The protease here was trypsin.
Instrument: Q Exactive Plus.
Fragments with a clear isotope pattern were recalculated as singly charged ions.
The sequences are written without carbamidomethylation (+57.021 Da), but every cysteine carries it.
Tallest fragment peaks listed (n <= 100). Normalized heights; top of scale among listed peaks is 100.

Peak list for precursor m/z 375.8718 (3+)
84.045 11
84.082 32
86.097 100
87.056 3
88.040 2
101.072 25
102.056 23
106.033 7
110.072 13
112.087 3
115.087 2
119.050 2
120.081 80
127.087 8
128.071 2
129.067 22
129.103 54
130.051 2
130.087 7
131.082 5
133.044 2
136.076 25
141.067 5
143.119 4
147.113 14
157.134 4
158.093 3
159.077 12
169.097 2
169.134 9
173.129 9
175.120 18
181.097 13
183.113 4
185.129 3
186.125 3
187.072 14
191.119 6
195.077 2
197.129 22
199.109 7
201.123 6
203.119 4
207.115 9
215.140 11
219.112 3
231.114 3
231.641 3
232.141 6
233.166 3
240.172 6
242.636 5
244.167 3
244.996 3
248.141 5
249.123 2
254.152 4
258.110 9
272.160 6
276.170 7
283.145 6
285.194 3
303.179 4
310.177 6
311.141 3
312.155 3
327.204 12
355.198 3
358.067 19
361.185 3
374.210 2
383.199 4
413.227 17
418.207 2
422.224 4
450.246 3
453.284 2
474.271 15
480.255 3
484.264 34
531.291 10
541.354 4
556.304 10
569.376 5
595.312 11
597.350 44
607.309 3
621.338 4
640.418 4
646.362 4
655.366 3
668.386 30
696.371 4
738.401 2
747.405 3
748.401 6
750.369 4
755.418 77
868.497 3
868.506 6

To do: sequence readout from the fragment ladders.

Precursor record: m/z 375.8718 | charge 3+ | neutral mass 1124.594 Da.

y series from the C-terminal end, starting value H2O + H+ (19.018):
y1 175.120: +156.102 = R
y2 276.170: +101.050 = T
y3 413.227: +137.057 = H
y4 484.264: +71.037 = A
y5 597.350: +113.086 = L/I
y6 668.386: +71.036 = A
y7 755.418: +87.032 = S
y8 868.497: +113.079 = L/I
Gap between the last y ion and the whole peptide (MH+): 257.10 = possibly A + W, or E + Q

The b-ion series, read from the N-terminus, with a start of 1.007 (one proton):
b ion 129.067: +128.060 = possibly Q, or A + G
b ion 258.110: +129.043 = E

Sequence with mass gaps: (128.060 Da)ELSALAHTR. Read L as L or I.

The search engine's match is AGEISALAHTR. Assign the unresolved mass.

Gap 128.060 -> AG (128.059)
Its calculated mass is 1124.594 Da, and the precursor gives 1124.594.

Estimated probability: 99%
Assignments:
84.05,imm(E-H2O)
86.10,imm(L/I)
101.07,a2
102.06,imm(E)
110.07,imm(H)
112.09,imm(R-NH3)
129.07,b2
158.09,y1-NH3
175.12,y1
207.12,y3(2+)
242.64,y4(2+)
254.15,internal ISA-H2O
258.11,b3
272.16,internal ISA
276.17,y2
413.23,y3
484.26,y4
597.35,y5
668.39,y6
755.42,y7
868.50,y8